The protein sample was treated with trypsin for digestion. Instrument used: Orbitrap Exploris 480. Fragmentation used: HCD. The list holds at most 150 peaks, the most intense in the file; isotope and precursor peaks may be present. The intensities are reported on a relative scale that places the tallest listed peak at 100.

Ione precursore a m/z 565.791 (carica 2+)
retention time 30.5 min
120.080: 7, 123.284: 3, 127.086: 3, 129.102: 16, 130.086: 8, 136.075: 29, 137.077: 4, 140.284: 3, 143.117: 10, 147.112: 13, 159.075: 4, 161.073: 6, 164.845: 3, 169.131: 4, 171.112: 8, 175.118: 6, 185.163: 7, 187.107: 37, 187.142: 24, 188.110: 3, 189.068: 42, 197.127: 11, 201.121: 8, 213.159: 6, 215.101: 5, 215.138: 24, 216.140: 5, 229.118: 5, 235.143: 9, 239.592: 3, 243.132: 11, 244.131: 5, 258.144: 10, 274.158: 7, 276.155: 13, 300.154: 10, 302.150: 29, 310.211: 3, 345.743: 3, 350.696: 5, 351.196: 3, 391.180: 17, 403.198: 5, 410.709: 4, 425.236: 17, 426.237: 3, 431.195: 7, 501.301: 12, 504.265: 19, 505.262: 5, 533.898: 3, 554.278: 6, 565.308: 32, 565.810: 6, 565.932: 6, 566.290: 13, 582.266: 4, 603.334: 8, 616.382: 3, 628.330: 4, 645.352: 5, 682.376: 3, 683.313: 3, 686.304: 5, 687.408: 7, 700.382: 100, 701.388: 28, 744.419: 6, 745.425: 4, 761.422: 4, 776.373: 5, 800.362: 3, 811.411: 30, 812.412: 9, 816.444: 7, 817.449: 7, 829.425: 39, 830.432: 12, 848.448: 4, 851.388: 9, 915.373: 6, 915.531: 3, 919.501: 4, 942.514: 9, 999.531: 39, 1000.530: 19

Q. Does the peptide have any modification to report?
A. None to report.

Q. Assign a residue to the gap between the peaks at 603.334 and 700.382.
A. It works out to 97.048, which fits proline (P) (residue mass 97.053).

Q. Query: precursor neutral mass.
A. First m/z − 1.00728, then × 2: 1129.567 Da.

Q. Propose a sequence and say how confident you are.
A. MGIEPVIDEK (near certain)

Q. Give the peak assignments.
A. y6 700.38, b2 189.07, y9 999.53, y7 829.43, y7-H2O 811.41, b3 302.15, y6 iso1 701.39, internal IE-CO 215.14, y9 iso1 1000.53, y4 504.27, internal PVID 425.24, y3 391.18, y1-H2O 129.10, y2 276.16, y1 147.11, y7 iso1 830.43, internal PV 197.13, internal IE 243.13, y2-H2O 258.14, internal GI-CO 143.12, internal GIE 300.15, y8 942.51, y7-H2O iso1 812.41, internal GI 171.11, y1-NH3 130.09, y5 603.33, internal ID-CO 201.12, internal VI-CO 185.16, b4 431.20, a3 274.16, a2 161.07, internal VI 213.16, internal PVIDE 554.28, y6++ 350.70, internal ID 229.12, internal IE-CO iso1 216.14, a4 403.20, internal PV-CO 169.13, internal PVI 310.21, y6-H2O 682.38, y6++ iso1 351.20, internal PVID iso1 426.24

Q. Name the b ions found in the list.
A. b2, b3 and b4.

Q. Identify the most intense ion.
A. That's y6 at m/z 700.382, in other words the last 6 residues (PVIDEK), charge 1+.